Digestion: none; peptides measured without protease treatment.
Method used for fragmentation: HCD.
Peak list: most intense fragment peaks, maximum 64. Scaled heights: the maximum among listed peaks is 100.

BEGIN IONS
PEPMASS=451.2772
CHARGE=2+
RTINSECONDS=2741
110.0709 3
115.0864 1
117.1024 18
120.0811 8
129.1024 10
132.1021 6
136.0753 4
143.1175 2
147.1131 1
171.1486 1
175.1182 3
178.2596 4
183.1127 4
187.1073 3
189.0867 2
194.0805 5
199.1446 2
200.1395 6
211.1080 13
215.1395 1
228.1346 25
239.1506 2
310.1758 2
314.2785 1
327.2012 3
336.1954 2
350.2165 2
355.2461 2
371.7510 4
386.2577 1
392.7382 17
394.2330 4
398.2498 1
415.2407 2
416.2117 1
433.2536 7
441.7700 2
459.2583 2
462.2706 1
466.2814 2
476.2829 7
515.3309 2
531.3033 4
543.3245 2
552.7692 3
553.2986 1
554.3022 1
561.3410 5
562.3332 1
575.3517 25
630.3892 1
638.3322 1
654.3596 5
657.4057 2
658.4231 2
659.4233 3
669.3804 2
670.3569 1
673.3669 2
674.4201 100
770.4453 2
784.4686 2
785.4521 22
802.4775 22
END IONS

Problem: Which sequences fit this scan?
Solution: VQVVRSTL [99%]

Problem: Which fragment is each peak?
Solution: 674.4201 (y(6)+), 228.1346 (b(2)+), 575.3517 (y(5)+), 802.4775 (y(7)+), 785.4521 (y(7)-NH3+), 392.7382 (y(7)-H2O++), 211.1080 (b(2)-NH3+), 476.2829 (y(4)+), 132.1021 (y(1)+), 200.1395 (a(2)+), 327.2012 (b(3)+), 355.2461 (internal VVR), 770.4453 (b(7)+), 459.2583 (y(4)-NH3+), 189.0867 (internal ST), 199.1446 (internal VV), 310.1758 (b(3)-NH3+), 784.4686 (y(7)-H2O+), 215.1395 (y(2)-H2O+), 171.1486 (internal VV-CO)

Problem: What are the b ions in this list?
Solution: b2, b3 and b7.

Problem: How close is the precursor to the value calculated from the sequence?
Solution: The mass error is +0.6 ppm, as the calculated m/z is 451.2769.

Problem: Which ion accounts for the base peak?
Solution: m/z 674.4201 represents y(6)+, namely the last 6 residues (VVRSTL), charge 1+.